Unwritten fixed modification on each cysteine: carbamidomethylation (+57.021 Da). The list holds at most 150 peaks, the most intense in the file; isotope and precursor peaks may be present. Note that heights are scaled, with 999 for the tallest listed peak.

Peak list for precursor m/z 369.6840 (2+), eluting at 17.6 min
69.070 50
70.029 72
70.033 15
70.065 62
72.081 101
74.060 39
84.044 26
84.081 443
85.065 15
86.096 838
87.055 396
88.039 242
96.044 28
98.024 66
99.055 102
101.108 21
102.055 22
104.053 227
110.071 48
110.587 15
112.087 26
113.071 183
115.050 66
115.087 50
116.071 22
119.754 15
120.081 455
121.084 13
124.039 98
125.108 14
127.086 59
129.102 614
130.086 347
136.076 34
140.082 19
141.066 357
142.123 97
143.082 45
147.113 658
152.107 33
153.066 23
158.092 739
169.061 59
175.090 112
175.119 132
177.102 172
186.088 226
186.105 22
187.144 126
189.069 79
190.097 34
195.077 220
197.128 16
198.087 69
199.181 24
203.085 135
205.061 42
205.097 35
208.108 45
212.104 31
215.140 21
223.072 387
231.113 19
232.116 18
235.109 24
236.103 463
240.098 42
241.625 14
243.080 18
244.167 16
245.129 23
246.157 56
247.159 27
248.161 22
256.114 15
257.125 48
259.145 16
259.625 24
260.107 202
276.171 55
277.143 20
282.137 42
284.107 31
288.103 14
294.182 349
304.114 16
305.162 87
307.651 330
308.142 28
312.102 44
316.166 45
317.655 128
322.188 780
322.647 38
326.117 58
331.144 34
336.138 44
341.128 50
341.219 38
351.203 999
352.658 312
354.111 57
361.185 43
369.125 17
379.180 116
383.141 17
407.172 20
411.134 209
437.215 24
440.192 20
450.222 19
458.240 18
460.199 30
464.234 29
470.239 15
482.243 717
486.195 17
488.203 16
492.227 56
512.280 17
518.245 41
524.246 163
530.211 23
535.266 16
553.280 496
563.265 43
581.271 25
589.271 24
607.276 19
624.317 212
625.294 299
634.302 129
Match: NAAMGFK
Probability: 99%
Close rivals: none found
Modifications: none | Share of listed intensity explained: 46% | Cleavages seen: 6 of 6 | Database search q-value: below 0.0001 | Organism: Toxoplasma gondii | Precursor neutral mass: 737.353 Da
Ion assignments:
y1: 147.113
y2: 294.182
y3: 351.203
y4: 482.243
y4^2+: 241.625
y5: 553.280
y5^2+: 277.143
y6: 624.317
b2: 186.088
b3: 257.125
y1-18: 129.102
y1-17: 130.086
y2-18: 276.171
y4-18: 464.234
b2-17: 169.061
b3-17: 240.098
a1: 87.055
a2: 158.092
int AMG: 260.107
int AAMG: 331.144
int MGF: 336.138
int AMGF: 407.172
immonium K-17: 84.081
immonium K: 101.108
immonium M: 104.053
immonium F: 120.081
immonium F isotope: 121.084

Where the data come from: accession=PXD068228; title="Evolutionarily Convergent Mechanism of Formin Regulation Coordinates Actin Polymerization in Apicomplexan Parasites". Origin (species): Toxoplasma gondii ME49. Sample conditions: strain: ME49; extract: in-gel tryptic digest. The digest was prepared with trypsin. Tandem mass spectra were obtained on Orbitrap Eclipse.